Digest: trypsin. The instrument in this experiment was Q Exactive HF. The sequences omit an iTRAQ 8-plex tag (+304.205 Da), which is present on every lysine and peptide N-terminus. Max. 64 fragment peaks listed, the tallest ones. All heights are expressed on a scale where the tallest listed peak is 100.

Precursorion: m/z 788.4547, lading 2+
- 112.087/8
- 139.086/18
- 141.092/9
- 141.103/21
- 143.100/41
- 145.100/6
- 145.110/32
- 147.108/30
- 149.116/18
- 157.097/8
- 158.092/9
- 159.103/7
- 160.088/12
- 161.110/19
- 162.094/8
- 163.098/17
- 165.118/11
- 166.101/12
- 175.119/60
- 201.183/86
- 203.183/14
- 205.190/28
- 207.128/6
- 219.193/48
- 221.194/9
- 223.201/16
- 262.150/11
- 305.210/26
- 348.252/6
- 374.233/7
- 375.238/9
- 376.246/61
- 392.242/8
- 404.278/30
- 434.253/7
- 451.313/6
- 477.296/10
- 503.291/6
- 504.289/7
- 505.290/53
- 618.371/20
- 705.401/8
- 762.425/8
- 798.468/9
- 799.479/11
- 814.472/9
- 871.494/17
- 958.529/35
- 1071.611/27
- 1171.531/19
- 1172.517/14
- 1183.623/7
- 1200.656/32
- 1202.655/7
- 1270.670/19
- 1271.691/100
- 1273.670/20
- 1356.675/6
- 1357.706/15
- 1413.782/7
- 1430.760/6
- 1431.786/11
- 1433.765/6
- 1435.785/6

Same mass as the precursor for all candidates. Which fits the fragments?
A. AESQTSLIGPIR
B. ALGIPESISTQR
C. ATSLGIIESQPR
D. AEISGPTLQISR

Pick D, AEISGPTLQISR.

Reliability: 0.99
What each peak is: 112.087 R-NH3 immonium, 158.092 y1-NH3, 175.119 y1, 262.150 y2, 305.210 intact tag, 348.252 a1, 375.238 y3, 376.246 b1, 477.296 a2, 503.291 y4, 505.290 b2, 618.371 b3, 705.401 b4, 762.425 b5, 814.472 y7, 871.494 y8, 958.529 y9, 1071.611 y10, 1183.623 y11-NH3, 1200.656 y11